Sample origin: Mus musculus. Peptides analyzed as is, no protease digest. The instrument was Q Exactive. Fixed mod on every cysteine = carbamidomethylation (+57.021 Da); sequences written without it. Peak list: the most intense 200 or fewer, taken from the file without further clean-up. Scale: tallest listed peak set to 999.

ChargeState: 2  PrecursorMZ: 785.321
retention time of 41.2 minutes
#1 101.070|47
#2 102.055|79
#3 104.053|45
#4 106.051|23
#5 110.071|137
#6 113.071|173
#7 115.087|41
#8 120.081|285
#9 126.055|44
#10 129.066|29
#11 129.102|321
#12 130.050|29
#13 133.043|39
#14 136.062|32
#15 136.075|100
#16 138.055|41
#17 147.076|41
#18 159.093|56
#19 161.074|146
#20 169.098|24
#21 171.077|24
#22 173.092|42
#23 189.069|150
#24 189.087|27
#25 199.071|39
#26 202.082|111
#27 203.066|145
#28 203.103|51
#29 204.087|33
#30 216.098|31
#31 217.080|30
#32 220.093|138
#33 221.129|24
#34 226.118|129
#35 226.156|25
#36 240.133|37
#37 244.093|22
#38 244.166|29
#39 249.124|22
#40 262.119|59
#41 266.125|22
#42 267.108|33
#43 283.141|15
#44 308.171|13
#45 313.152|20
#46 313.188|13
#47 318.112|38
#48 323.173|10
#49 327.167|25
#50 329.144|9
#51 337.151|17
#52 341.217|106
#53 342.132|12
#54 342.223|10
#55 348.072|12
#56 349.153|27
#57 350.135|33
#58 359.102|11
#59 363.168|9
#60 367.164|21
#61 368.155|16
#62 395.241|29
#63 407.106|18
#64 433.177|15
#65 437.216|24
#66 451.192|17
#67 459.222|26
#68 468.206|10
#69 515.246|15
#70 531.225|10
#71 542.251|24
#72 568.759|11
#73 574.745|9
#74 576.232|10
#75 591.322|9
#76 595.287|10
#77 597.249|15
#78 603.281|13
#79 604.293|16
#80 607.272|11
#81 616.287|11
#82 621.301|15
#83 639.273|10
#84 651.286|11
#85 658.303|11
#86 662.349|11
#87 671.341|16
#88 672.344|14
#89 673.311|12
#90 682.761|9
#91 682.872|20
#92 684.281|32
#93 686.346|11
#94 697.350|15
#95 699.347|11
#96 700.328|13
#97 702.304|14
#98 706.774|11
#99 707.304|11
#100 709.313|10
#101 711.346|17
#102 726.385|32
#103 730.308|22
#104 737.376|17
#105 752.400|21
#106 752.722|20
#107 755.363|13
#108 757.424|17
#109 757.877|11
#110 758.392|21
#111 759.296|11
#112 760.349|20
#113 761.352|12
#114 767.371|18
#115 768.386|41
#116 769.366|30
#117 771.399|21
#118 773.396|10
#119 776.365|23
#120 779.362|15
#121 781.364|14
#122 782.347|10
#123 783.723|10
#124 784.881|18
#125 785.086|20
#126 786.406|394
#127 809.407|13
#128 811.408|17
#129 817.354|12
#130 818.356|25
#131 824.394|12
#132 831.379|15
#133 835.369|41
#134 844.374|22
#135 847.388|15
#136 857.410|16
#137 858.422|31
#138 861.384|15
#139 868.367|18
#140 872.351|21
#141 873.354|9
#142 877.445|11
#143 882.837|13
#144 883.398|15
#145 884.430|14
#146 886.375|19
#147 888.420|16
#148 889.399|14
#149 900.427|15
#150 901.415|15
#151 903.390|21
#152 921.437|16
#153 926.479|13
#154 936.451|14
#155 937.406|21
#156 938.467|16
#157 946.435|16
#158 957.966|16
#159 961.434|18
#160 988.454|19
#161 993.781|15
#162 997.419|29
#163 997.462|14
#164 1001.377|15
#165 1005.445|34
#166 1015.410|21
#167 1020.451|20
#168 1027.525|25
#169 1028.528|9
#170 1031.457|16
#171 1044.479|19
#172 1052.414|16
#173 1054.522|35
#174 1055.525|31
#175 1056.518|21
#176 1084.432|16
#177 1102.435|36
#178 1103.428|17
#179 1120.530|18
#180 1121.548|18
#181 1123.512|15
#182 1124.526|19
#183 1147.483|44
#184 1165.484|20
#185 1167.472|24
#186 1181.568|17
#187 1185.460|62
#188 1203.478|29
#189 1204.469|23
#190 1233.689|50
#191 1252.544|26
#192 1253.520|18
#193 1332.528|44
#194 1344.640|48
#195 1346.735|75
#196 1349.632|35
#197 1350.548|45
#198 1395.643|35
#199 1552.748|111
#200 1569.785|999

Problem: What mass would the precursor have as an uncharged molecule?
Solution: 1568.627 Da, found by subtracting 1.00728 from the m/z and multiplying the difference by 2.

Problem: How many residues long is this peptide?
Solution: It has 14 residues.

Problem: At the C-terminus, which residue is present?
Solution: Serine, written S.

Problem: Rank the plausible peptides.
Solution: GMESCGIHETTFNS
Match probability: 99%

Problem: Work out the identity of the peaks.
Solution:
  102.06 immonium E
  104.05 immonium M
  106.05 y1
  110.07 immonium H
  120.08 immonium F
  133.04 immonium C(cam)
  161.07 a2
  189.07 b2
  202.08 y2-H2O
  203.07 y2-NH3
  220.09 y2
  308.17 int GIH
  318.11 b3
  349.15 y3-H2O
  350.14 y3-NH3
  363.17 int TFN
  367.16 y3
  368.16 int HET
  437.22 int GIHE
  451.19 y4-NH3
  468.21 y4
  574.75 y10-NH3 2+
  817.35 y7-H2O
  835.37 y7
  872.35 b8
  873.35 b8 iso1
  988.45 y9-NH3
  1001.38 b9
  1005.45 y9
  1084.43 b10-H2O
  1102.44 b10
  1147.48 y10-H2O
  1165.48 y10
  1185.46 b11-H2O
  1203.48 b11
  1252.54 y11
  1332.53 b12-H2O
  1350.55 b12